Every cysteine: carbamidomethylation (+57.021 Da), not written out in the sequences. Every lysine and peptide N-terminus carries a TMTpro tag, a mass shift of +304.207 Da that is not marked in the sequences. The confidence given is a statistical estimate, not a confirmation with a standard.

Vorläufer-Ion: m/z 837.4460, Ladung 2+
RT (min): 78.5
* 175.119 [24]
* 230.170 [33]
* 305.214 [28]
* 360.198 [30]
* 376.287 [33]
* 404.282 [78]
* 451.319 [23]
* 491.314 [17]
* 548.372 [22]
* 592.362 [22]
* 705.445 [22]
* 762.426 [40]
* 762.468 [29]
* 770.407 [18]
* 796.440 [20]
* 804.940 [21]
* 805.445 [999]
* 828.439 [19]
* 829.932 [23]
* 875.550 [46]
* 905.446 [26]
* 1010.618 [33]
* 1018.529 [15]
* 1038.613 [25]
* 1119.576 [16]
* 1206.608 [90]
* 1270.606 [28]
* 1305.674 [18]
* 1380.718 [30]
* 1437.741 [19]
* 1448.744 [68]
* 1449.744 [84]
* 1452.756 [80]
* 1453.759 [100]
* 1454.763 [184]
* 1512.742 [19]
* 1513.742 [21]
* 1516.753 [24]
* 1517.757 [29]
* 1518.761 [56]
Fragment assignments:
m/z 175.12: y1
m/z 305.21: tag ion
m/z 360.20: y3
m/z 376.29: a1
m/z 404.28: b1
m/z 491.31: b2
m/z 592.36: b3
m/z 705.45: b4
m/z 762.47: b5
m/z 805.45: precursor-CH4SO^2
m/z 828.44: precursor-H2O^2
m/z 875.55: b6
m/z 905.45: y8-CH4SO
m/z 1010.62: a7
m/z 1018.53: y9-CH4SO
m/z 1038.61: b7
m/z 1119.58: y10-CH4SO
m/z 1206.61: y11-CH4SO
m/z 1270.61: y11
Leading candidate: VSTLGLYM(ox)EANR 90%
Modified residues: oxidation on M8; Formula: C66[13C]7H121N17[15N]2O23S; Theoretical neutral mass: 1672.8779 Da; Mass error: -0.3 ppm; Cleavages seen: 9 of 11; Protein: Translation initiation factor eIF2B subunit gamma (EIF2B3, Q9NR50); Neutral mass: 1672.877 Da

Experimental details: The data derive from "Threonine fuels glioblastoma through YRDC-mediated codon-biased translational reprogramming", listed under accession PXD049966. The specimen is from Homo sapiens. Sample details: strain: GSC456; material: glioblastoma stem cells; health: glioblastoma; fraction: 04. Cleaved with trypsin. MS2 spectra: HCD, acquired on Orbitrap Fusion Lumos.